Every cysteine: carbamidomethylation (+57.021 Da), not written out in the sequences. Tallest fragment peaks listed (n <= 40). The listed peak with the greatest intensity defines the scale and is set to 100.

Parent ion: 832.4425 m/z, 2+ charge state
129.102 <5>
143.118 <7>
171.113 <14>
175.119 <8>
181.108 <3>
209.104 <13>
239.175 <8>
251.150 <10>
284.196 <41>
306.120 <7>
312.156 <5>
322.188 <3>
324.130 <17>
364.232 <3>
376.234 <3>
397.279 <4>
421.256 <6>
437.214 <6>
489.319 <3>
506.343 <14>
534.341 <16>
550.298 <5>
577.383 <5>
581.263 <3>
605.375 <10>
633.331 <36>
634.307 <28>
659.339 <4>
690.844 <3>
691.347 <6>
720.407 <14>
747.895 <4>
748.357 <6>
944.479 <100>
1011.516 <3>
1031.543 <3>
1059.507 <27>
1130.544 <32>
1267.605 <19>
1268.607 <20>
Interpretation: GILLHADPVDSAAATGR
Est. probability: 99%
Modified residues: none | Formula: C71H118N22O24 | Precursor error: +0.9 ppm | Share of listed intensity explained: 89% | Cleavages seen: 9 of 16 | From protein: Ribonuclease E (rne, P71905) | Position in protein: 756-772 | Protein's organism: Mycobacterium tuberculosis | Observed mass: 1662.870 Da | Order not shown by the fragments: G1-I2, P8-V9, S11-G16
Identified fragments: 944.479 (y10) | 284.196 (b3) | 633.331 (y7) | 1130.544 (y12) | 634.307 (y13^2) | 1059.507 (y11) | 1268.607 (y13+i) | 1267.605 (y13) | 324.130 (int HAD) | 534.341 (b5) | 506.343 (a5) | 171.113 (b2) | 720.407 (b7) | 209.104 (int HA) | 605.375 (b6) | 251.150 (int LH) | 175.119 (y1) | 143.118 (a2) | 437.214 (int LHAD) | 748.357 (y8) | 312.156 (int DPV) | 577.383 (a6) | 397.279 (b4) | 181.108 (int HA-CO) | 1031.543 (b10) | 322.188 (int LHA) | 364.232 (int LLH) | 690.844 (y14^2)

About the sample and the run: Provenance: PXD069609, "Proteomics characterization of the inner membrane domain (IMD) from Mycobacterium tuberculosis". Source species: Mycobacterium tuberculosis TBR27. Sample details: material: inner membrane domain fraction; medium: Middlebrook 7H9 with OADC. The digesting enzyme was trypsin. The mass spectrometer was Q Exactive.